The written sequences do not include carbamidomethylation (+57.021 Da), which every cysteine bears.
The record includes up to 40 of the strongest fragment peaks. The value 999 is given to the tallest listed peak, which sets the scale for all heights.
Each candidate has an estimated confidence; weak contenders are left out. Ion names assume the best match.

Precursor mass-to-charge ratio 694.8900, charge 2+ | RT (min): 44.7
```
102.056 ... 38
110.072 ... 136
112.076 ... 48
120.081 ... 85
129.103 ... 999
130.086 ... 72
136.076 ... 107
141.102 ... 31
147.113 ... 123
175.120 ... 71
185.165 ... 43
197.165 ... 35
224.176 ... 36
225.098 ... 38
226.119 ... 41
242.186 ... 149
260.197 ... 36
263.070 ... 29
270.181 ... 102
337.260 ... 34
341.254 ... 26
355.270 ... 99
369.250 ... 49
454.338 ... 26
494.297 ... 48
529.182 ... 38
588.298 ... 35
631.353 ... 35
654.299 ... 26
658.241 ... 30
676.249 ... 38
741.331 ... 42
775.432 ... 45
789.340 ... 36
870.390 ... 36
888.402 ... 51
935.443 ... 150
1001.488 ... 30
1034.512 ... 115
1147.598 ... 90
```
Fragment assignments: 147.113: y1, 260.197: y2, 494.297: y4, 631.353: y5, 935.443: y8, 1034.512: y9, 1147.598: y10, 242.186: b2, 355.270: b3, 454.338: b4, 129.103: y1-H2O, 130.086: y1-NH3, 224.176: b2-H2O, 337.260: b3-H2O, 341.254: int. KLV, 110.072: immonium H, 120.081: immonium F
Match: LKLVCGSHSFIK - 99%
Modifications: only the fixed ones
Formula: C63H105N17O16S
Theoretical neutral mass: 1387.7646 Da
Error: +0.6 ppm
Intensity explained: 68%
Protein match: Myeloid cell nuclear differentiation antigen (MNDA, P41218)
Protein's organism: Homo sapiens
Neutral mass: 1387.765 Da
Residues whose order the peaks leave open: L1-K2, C5-S7, S9-F10

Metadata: Species sampled: Homo sapiens. Conditions of this sample: material: peripheral blood mononuclear cells; treatment: inflammatory stimulation; extract: nuclear proteins; method: Q Exactive LC-MS/MS. Proteins were cut into peptides with trypsin. Tandem mass spectra were obtained by HCD.